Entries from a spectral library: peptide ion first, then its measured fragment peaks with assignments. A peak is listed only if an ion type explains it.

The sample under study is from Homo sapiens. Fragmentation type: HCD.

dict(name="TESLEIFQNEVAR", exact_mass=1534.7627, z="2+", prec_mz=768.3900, peak_list={120.08: (80, "imm(F)"), 173.13: (107, "internal SL-CO"), 175.12: (78, "y1"), 201.12: (240, "internal SL"), 203.10: (259, "a2"), 231.10: (427, "b2"), 300.12: (295, "b3-H2O"), 318.13: (233, "b3"), 330.16: (122, "internal ESL"), 345.22: (54, "y3"), 413.20: (79, "b4-H2O"), 542.25: (100, "b5-H2O"), 560.26: (78, "b5"), 588.31: (96, "y5"), 698.36: (91, "y6-H2O"), 716.36: (377, "y6"), 863.44: (999, "y7"), 976.52: (858, "y8"), 1105.56: (577, "y9"), 1305.67: (310, "y11")})
Conf.: confident, 99%

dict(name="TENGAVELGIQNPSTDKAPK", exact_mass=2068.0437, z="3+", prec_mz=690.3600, peak_list={129.10: (614, "y1-H2O"), 130.09: (71, "y1-NH3"), 143.12: (94, "internal AV-CO"), 147.11: (140, "y1"), 171.11: (84, "internal AV"), 172.07: (101, "internal NG"), 185.09: (161, "internal PS"), 203.10: (999, "a2"), 213.09: (79, "b2-H2O"), 217.08: (71, "internal TD"), 226.16: (123, "y2-H2O"), 229.12: (82, "internal VE"), 231.10: (732, "b2"), 242.15: (44, "internal IQ"), 243.11: (463, "internal QN"), 244.17: (460, "y2"), 300.16: (82, "internal AVE"), 315.20: (179, "y3"), 327.13: (109, "b3-H2O"), 342.18: (112, "internal NGAV"), 345.14: (81, "b3"), 357.18: (72, "internal GAVE"), 402.17: (44, "b4"), 422.24: (131, "y8 2+"), 443.30: (184, "y4"), 455.19: (95, "b5-H2O"), 456.17: (70, "b5-NH3"), 479.25: (44, "y9 2+"), 529.27: (130, "internal PSTDK"), 534.78: (93, "y10-NH3 2+"), 558.33: (75, "y5"), 600.30: (163, "internal PSTDKA"), 628.34: (260, "y12 2+"), 684.88: (271, "y13 2+"), 740.39: (107, "y14-H2O 2+"), 746.41: (116, "y7"), 749.40: (337, "y14 2+"), 798.94: (265, "y15 2+"), 799.44: (291, "y15 2+ 13C"), 843.46: (766, "y8"), 853.41: (98, "b9-H2O"), 862.97: (236, "y17 2+"), 911.48: (176, "y18-NH3 2+"), 919.99: (640, "y18 2+"), 939.49: (133, "y9-H2O"), 940.48: (138, "y9-NH3"), 957.51: (440, "y9"), 1068.55: (244, "y10-NH3"), 1085.57: (254, "y10"), 1198.65: (110, "y11"), 1255.67: (308, "y12"), 1368.76: (82, "y13")})
Conf.: confident, 99%

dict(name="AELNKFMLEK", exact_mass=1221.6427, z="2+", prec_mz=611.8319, peak_list={120.08: (402, "imm(F)"), 129.10: (902, "y1-H2O"), 130.09: (471, "y1-NH3"), 147.11: (579, "y1"), 173.09: (737, "a2"), 183.08: (61, "b2-H2O"), 200.14: (50, "internal LN-CO"), 201.09: (999, "b2"), 215.14: (128, "internal EL-CO"), 228.14: (196, "internal LN"), 243.14: (54, "internal EL"), 251.12: (57, "internal FM-CO"), 258.15: (406, "y2-H2O"), 276.16: (281, "y2"), 279.12: (63, "internal FM"), 314.18: (64, "b3"), 356.23: (48, "internal LNK"), 389.24: (258, "y3"), 392.20: (110, "internal FML"), 455.25: (60, "y7 2+"), 511.79: (205, "y8 2+"), 520.29: (430, "y4"), 567.32: (59, "y9-H2O 2+"), 649.35: (174, "y5-H2O"), 650.33: (58, "y5-NH3"), 667.35: (709, "y5"), 685.38: (130, "b6-H2O"), 686.37: (131, "b6-NH3"), 703.39: (178, "b6"), 795.45: (366, "y6"), 834.43: (150, "b7"), 891.49: (53, "y7-H2O"), 892.48: (137, "y7-NH3"), 909.50: (489, "y7"), 1005.56: (129, "y8-NH3"), 1022.58: (401, "y8")})
Conf.: confident, 99%

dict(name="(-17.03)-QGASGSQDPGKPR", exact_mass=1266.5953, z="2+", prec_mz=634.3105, peak_list={175.12: (33, "y1"), 212.10: (13, "a3"), 216.10: (11, "internal SQ"), 240.10: (24, "b3"), 244.09: (18, "internal QD"), 272.17: (332, "y2"), 283.18: (129, "internal PGK"), 299.14: (30, "a4"), 309.12: (31, "b4-H2O"), 327.13: (51, "b4"), 331.13: (33, "internal SQD"), 366.14: (107, "b5-H2O"), 384.15: (37, "b5"), 388.15: (55, "internal GSQD"), 398.21: (20, "internal DPGK"), 400.27: (11, "y3"), 442.73: (42, "y8 2+"), 443.19: (22, "a6"), 453.18: (60, "b6-H2O"), 457.29: (32, "y4"), 471.19: (62, "b6"), 471.25: (64, "y9 2+"), 514.76: (67, "y10 2+"), 550.28: (10, "y11 2+"), 554.34: (999, "y5"), 581.24: (33, "b7-H2O"), 599.25: (11, "b7"), 625.30: (84, "precursor-H2O 2+"), 669.37: (73, "y6"), 696.26: (63, "b8-H2O"), 714.27: (85, "b8"), 797.43: (67, "y7"), 884.46: (49, "y8"), 941.48: (61, "y9")})
Conf.: confident, 99%

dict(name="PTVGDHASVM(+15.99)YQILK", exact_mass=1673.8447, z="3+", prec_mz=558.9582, peak_list={110.07: (679, "imm(H)"), 129.10: (651, "y1-H2O"), 130.09: (536, "y1-NH3"), 136.08: (973, "imm(Y)"), 147.11: (659, "y1"), 171.11: (999, "a2"), 173.13: (243, "internal TV-CO"), 181.10: (534, "b2-H2O"), 199.11: (624, "b2"), 201.12: (125, "internal TV"), 209.11: (219, "internal HA"), 242.19: (151, "y2-H2O"), 247.11: (119, "internal VM(+15.99)"), 260.20: (705, "y2"), 280.17: (148, "b3-H2O"), 292.13: (474, "internal YQ"), 295.14: (93, "b6-H2O 2+"), 304.15: (865, "b6 2+"), 310.12: (274, "internal GDH"), 311.11: (129, "internal M(+15.99)Y"), 339.67: (179, "b7 2+"), 373.28: (343, "y3"), 374.18: (289, "b8-H2O 2+"), 381.15: (122, "internal GDHA"), 383.18: (141, "b8 2+"), 409.19: (140, "internal VGDH"), 439.17: (218, "internal M(+15.99)YQ"), 470.23: (542, "b5"), 484.32: (93, "y4-NH3"), 497.23: (157, "b10-H2O 2+"), 501.34: (116, "y4"), 506.23: (273, "b10 2+"), 571.33: (103, "y10-CH4SO 2+"), 603.32: (101, "y10 2+"), 607.29: (292, "b6"), 657.35: (114, "y12-CH4SO 2+"), 664.41: (481, "y5"), 689.35: (119, "y12 2+"), 706.89: (283, "y13-CH4SO 2+"), 738.88: (181, "y13 2+"), 739.38: (186, "y13 2+ 13C"), 747.45: (561, "y6-CH4SO"), 757.41: (255, "y14-CH4SO 2+"), 765.36: (95, "b8"), 789.41: (215, "y14 2+"), 811.44: (360, "y6"), 864.43: (125, "b9"), 933.55: (650, "y8-CH4SO"), 997.54: (453, "y8"), 1004.59: (399, "y9-CH4SO"), 1011.46: (200, "b10"), 1068.58: (251, "y9")})
Conf.: confident, 99%

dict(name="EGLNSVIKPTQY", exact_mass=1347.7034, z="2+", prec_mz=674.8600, peak_list={136.08: (212, "imm(Y)"), 159.08: (40, "a2"), 169.06: (131, "b2-H2O"), 171.11: (38, "internal GL"), 182.08: (252, "y1"), 184.07: (39, "internal NS-H2O"), 187.07: (475, "b2"), 202.08: (142, "internal NS"), 228.13: (155, "internal LN"), 230.11: (45, "internal TQ"), 242.19: (136, "internal IK"), 272.16: (45, "a3"), 282.14: (118, "b3-H2O"), 283.14: (98, "internal NSV-H2O"), 285.16: (53, "internal GLN"), 292.13: (188, "y2-H2O"), 293.11: (204, "y2-NH3"), 300.16: (166, "b3"), 301.15: (170, "internal NSV"), 309.16: (139, "internal PTQ-H2O"), 310.14: (186, "y2"), 327.17: (170, "internal PTQ"), 327.20: (42, "internal KPT"), 396.19: (220, "b4-H2O"), 414.20: (55, "b4"), 455.26: (133, "internal KPTQ"), 483.22: (257, "b5-H2O"), 484.21: (53, "b5-NH3"), 490.23: (39, "y4-H2O"), 491.22: (178, "y4-NH3"), 501.23: (52, "b5"), 508.24: (999, "y4"), 516.29: (39, "y9-H2O 2+"), 582.29: (134, "b6-H2O"), 583.28: (107, "b6-NH3"), 600.30: (125, "b6"), 618.33: (36, "y5-H2O"), 619.31: (129, "y5-NH3"), 636.34: (710, "y5"), 695.37: (115, "b7-H2O"), 713.38: (32, "b7"), 732.40: (141, "y6-NH3"), 749.42: (745, "y6"), 831.47: (56, "y7-NH3"), 848.49: (332, "y7"), 935.52: (428, "y8"), 1032.53: (111, "y9-NH3"), 1033.53: (112, "y9-NH3 13C"), 1039.59: (34, "b10"), 1049.57: (325, "y9")})
Conf.: confident, 99%